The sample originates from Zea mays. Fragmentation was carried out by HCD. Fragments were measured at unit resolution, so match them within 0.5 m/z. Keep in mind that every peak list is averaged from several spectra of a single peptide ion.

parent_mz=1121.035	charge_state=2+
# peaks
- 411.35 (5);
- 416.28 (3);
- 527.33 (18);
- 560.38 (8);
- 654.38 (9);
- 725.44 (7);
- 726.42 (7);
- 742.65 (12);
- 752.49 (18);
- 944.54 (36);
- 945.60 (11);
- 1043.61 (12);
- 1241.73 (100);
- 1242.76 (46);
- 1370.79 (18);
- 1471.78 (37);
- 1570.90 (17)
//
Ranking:
* SGPDEGQVTEPTVAQNDNAALK, 90%
PTMs: none; Calculated monoisotopic mass: 2240.0557 Da; Cleavages seen: 6 of 21
Peak labels: 944.54: y9, 1043.61: y10, 1241.73: y12, 1370.79: y13, 1471.78: y14, 1570.90: y15, 654.38: b7-NH3, 752.49: b8-H2O, 945.60: y9 iso1, 1242.76: y12 iso1